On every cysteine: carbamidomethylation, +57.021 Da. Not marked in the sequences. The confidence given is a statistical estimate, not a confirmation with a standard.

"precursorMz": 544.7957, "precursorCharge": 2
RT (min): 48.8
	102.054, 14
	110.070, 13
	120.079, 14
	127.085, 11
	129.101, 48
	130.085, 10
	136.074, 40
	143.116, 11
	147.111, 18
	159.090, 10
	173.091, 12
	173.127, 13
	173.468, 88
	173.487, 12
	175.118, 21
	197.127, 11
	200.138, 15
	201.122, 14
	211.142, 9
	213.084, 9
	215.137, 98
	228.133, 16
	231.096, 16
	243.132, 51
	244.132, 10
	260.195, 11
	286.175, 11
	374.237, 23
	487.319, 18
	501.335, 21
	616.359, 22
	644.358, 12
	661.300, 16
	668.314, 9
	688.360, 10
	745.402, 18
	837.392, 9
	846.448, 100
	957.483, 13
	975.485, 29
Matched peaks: 147.11: y1 +K | 260.20: y2 +L | 374.24: y3 +N | 487.32: y4 +I | 616.36: y5 +E | 745.40: y6 +E | 846.45: y7 +T | 975.49: y8 +E | 243.13: b2 +LE | 129.10: y1-H2O | 130.09: y1-NH3 | 957.48: y8-H2O | 215.14: a2 | 200.14: internal-IN-CO | 213.08: internal-ET-H2O | 228.13: internal-IN | 231.10: internal-ET | 102.05: imm. E
Hits:
1) LETEEINLK	99%
Modified residues: none
Molecular formula: C47H81N11O18
Calculated mass: 1087.5761 Da
Bonds covered: 8 of 8
Neutral mass: 1087.577 Da

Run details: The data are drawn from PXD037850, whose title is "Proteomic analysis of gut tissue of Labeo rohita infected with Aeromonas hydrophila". Sample species: Labeo rohita. Sample conditions: material: intestine tissue; treatment: vehicle (PBS injection); time: 48 hours post infection. Proteolysis: trypsin. Measured on Orbitrap Fusion (HCD).